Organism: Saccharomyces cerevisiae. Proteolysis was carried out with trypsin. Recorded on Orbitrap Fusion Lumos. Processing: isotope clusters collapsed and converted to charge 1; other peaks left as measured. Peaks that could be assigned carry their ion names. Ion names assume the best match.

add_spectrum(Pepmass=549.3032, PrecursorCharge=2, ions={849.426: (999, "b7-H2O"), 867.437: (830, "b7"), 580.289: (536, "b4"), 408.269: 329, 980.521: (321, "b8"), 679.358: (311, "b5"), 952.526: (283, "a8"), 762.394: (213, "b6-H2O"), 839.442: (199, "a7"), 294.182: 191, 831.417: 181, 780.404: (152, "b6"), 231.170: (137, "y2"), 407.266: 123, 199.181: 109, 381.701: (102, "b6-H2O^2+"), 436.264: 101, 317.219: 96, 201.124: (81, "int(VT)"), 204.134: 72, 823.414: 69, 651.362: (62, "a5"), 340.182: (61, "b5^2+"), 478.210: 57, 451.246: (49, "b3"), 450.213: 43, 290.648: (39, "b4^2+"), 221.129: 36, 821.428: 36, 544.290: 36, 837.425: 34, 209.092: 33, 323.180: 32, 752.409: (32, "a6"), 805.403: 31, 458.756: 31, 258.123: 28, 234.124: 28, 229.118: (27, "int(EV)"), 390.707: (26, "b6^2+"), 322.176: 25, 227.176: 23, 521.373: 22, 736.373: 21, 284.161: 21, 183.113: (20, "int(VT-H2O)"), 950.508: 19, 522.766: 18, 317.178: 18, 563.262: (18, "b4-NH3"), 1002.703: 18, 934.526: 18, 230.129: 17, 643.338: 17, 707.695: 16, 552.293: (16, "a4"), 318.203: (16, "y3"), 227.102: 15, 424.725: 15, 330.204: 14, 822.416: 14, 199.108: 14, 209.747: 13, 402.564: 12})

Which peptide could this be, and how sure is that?
1. RFFEVTSLV (confidence 0.99)

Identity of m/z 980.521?
The ion b8 gives the peak at m/z 980.521; it corresponds to the first 8 residues (RFFEVTSL), charge 1+.

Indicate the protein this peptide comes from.
Endosomal protein P24B (EMP24, P32803), residues 195 to 203.

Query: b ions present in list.
b3, b4, b5, b6, b7 and b8.

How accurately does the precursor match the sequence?
The theoretical m/z is 549.3031, which gives an error of +0.1 ppm.